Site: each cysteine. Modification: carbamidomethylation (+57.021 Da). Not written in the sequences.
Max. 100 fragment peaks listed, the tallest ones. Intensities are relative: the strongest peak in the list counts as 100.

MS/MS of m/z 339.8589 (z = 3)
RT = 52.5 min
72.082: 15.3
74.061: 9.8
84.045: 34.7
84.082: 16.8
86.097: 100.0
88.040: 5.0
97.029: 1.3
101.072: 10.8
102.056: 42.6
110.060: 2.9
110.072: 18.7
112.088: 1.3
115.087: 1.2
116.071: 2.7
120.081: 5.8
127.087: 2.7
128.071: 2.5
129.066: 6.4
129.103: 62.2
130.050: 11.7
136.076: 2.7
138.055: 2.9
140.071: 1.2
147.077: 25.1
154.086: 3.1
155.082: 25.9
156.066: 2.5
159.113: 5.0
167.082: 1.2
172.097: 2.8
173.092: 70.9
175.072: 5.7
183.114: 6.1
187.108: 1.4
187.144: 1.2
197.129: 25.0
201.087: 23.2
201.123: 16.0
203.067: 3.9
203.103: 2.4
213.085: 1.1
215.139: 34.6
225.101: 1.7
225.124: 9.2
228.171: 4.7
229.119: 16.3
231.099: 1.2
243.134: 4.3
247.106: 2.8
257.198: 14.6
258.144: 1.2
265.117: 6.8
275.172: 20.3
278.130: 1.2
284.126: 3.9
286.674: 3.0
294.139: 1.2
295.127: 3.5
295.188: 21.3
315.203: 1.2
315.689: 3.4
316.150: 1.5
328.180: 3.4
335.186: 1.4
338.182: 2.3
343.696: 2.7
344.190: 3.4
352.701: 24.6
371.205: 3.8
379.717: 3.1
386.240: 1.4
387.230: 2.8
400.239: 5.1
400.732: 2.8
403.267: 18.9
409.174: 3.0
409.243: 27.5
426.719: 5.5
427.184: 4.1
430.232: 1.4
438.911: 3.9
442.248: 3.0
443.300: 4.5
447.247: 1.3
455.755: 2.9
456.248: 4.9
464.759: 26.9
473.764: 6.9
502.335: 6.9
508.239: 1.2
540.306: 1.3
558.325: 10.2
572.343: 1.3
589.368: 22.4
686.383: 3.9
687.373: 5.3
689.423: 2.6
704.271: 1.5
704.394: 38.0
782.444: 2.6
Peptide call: AEIDSVKKQ
P(correct): 99%
Elemental formula: C43H76N12O16; Protein: Keratin, type II cytoskeletal 75 (KRT75, O95678); Position in protein: 379-387; Species: Homo sapiens; Precursor neutral mass: 1016.555 Da
Fragment annotation: 86.097: L/I immonium | 173.092: a2 | 102.056: E immonium | 704.394: y6 | 84.045: E-H2O immonium | 215.139: internal-EI-CO | 409.243: y7²⁺ | 464.759: y8-H2O²⁺ | 147.077: y1 | 352.701: y6²⁺ | 201.087: b2 | 589.368: y5 | 295.188: y5²⁺ | 275.172: y2 | 403.267: y3 | 84.082: K-NH3 immonium | 229.119: internal-ID | 201.123: internal-ID-CO | 72.082: V immonium | 257.198: internal-KK | 130.050: y1-NH3 | 101.072: Q immonium | 225.124: internal-EI-H2O | 502.335: y4 | 473.764: y8²⁺ | 129.066: y1-H2O | 175.072: internal-DS-CO | 687.373: y6-NH3 | 400.239: y7-H2O²⁺ | 159.113: internal-SV-CO | 88.040: D immonium | 228.171: internal-VK | 443.300: internal-SVKK | 243.134: internal-EI | 203.067: internal-DS | 686.383: y6-H2O | 344.190: y6-NH3²⁺ | 286.674: y5-NH3²⁺ | 400.732: y7-NH3²⁺ | 343.696: y6-H2O²⁺ | 316.150: internal-IDS | 386.240: y3-NH3 | 430.232: internal-DSVK | 187.108: internal-SV | 572.343: y5-NH3 | 258.144: y2-NH3 | 315.203: internal-SVK

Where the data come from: The sample was prepared from Homo sapiens. Experimental condition: material: glioblastoma cell line cells. Fragmentation | HCD.